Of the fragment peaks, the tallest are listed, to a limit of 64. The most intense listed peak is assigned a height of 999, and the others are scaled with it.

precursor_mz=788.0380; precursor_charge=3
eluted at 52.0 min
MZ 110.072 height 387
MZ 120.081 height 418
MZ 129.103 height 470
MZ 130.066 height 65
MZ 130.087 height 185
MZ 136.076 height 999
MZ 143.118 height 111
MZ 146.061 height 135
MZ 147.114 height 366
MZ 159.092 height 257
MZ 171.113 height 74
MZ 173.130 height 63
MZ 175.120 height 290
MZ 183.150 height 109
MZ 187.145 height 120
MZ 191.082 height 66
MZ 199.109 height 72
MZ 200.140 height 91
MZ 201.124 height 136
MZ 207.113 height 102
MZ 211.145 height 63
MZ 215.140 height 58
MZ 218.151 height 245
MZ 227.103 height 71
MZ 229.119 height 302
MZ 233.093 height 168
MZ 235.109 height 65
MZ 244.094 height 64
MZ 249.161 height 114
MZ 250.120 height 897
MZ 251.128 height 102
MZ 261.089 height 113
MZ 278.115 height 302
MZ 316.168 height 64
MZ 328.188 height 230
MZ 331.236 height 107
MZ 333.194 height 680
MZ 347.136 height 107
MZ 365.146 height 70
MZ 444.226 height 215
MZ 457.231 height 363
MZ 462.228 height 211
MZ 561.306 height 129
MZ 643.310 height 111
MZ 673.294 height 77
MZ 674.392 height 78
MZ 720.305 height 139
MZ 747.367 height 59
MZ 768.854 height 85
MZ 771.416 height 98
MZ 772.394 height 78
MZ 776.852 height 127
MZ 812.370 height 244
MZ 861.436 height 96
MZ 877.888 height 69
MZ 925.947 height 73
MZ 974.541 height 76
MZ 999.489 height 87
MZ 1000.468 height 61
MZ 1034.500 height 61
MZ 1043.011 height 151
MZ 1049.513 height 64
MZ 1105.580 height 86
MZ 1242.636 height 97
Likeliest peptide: NYSFEEVNHHMAEQLAMIAK
Probability correct: 0.99
Precursor mass error: +1.7 ppm; Share of listed intensity explained: 55%; Backbone bonds with an ion: 11 of 19; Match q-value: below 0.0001; Observed mass: 2361.092 Da; Order not shown by the fragments: N1-Y2, E6-V7, N8-H9, A12-M17
Annotated peaks: immonium H = 110.072, immonium F = 120.081, y1-18 = 129.103, y1-17 = 130.087, immonium Y = 136.076, y1 = 147.114, y2-18 = 200.140, y2-17 = 201.124, int. SF-28 = 207.113, y2 = 218.151, int. EV = 229.119, int. SF = 235.109, a2 = 250.120, b2-17 = 261.089, b2 = 278.115, int. LAM = 316.168, y3 = 331.236, b3-18 = 347.136, b3 = 365.146, y13(2+) = 747.367, y15(2+) = 861.436, y16(2+) = 925.947, y9 = 974.541, y17(2+) = 999.489, y18-17(2+) = 1034.500, y18(2+) = 1043.011, y10 = 1105.580, y11 = 1242.636

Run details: Proteolysis was carried out with trypsin. Note that fragmentation was by HCD.